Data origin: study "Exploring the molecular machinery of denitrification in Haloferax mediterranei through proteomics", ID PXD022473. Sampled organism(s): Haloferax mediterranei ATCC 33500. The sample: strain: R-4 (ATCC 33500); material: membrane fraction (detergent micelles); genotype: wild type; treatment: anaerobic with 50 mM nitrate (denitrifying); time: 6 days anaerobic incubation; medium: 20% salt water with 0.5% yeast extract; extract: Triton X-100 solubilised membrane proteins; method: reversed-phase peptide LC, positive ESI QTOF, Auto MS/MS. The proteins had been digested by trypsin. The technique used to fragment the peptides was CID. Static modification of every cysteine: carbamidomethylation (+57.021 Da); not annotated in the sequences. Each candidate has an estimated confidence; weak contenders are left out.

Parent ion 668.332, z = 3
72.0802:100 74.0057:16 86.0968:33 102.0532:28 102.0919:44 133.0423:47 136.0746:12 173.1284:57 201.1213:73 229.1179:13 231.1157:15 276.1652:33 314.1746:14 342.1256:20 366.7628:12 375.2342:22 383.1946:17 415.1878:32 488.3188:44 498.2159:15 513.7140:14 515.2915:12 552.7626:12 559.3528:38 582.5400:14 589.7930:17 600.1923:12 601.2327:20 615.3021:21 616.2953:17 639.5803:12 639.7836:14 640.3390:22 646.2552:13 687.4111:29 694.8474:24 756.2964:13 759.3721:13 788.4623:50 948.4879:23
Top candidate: TVVDAEPDEVCTQALVTR (0.99)
Chemical formula: C83H139N23O32S; Calculated mass: 2001.9677 Da; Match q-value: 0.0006; Protein: Lipoprotein (HFX_0491, I3R1W2); Location: 111-128; Species: Haloferax mediterranei; Order not shown by the fragments: T1-V2, V3-A5, P7-V10, T17-R18
Peak annotations: 276.1652 y2, 375.2342 y3, 488.3188 y4, 559.3528 y5, 687.4111 y6, 788.4623 y7, 948.4879 y8, 694.8474 y12++, 759.3721 y13++, 201.1213 b2, 615.3021 b6, 173.1284 a2, 229.1179 int EV, 72.0802 V immonium, 86.0968 L/I immonium, 133.0423 C(cam) immonium